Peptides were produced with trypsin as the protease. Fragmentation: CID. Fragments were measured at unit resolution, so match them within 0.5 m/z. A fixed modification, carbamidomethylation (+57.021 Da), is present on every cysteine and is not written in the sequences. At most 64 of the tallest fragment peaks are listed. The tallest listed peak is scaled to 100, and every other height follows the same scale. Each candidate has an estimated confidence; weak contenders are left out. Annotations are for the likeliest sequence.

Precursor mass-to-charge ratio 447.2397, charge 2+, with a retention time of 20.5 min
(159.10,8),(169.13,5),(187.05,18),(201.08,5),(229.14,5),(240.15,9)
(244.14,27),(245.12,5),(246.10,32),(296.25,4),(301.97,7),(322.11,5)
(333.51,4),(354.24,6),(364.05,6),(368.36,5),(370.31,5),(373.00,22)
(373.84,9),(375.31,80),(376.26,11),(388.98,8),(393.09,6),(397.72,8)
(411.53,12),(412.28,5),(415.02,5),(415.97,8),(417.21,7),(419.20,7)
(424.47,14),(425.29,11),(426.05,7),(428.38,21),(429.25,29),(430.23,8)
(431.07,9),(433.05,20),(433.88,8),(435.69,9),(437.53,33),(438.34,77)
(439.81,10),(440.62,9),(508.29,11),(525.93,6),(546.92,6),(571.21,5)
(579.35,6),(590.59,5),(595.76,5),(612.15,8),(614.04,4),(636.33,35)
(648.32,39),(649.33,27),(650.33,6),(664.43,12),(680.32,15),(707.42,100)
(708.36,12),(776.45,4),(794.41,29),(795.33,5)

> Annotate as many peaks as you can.
* 246.10 = y2
* 508.29 = y4
* 579.35 = y5
* 636.33 = y6
* 707.42 = y7
* 354.24 = y7(2+)
* 794.41 = y8
* 397.72 = y8(2+)
* 187.05 = b2
* 648.32 = b7
* 229.14 = y2-NH3
* 375.31 = y3-H2O
* 776.45 = y8-H2O
* 169.13 = b2-H2O
* 240.15 = b3-H2O
* 159.10 = a2
* 438.34 = precursor-H2O(2+)
* 708.36 = y7+i
* 795.33 = y8+i

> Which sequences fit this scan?
VSAGADFVK
Certainty: high